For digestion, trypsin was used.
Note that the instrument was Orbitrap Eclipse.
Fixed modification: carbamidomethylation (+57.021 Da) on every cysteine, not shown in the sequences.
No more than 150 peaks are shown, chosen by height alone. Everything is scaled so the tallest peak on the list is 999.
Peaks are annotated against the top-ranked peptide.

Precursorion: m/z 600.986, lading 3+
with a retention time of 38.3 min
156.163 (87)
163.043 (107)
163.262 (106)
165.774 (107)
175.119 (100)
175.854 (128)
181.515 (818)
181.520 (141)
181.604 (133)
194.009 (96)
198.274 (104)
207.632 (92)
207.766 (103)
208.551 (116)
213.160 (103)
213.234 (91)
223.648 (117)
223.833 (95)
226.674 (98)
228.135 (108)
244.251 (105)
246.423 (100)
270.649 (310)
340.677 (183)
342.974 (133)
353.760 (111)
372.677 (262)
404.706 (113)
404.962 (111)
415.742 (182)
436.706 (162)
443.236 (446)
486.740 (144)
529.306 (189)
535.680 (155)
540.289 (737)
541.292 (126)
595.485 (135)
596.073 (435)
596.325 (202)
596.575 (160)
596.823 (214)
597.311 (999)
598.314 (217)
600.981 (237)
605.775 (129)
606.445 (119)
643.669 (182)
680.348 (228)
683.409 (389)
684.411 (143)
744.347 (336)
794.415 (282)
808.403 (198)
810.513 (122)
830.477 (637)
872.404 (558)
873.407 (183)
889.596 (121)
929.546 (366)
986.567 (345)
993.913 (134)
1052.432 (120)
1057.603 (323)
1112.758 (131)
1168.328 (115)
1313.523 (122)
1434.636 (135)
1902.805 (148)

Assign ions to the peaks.
175.119 [y1]; 443.236 [y5]; 540.289 [y6]; 270.649 [y6²⁺]; 597.311 [y7]; 744.347 [y8]; 372.677 [y8²⁺]; 872.404 [y10]; 436.706 [y10²⁺]; 683.409 [b6]; 830.477 [b7]; 415.742 [b7²⁺]; 929.546 [b8]; 986.567 [b9]; 1057.603 [b10]; 529.306 [b10²⁺]; 680.348 [y8-CH4SO]; 340.677 [y8-CH4SO²⁺]; 808.403 [y10-CH4SO]; 404.706 [y10-CH4SO²⁺]; 213.160 [int LV]; 228.135 [int VQ]; 541.292 [y6 M+1]; 598.314 [y7 M+1]; 684.411 [b6 M+1]; 873.407 [y10 M+1]

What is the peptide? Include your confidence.
KLVDVQFVGAM[Oxidation]GPPGGGR, near certain, 99%

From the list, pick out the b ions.
b6, b7, b8, b9 and b10.

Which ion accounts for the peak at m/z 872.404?
m/z 872.404 is identified as y10, representing the last 10 residues (GAMGPPGGGR), charge 1+.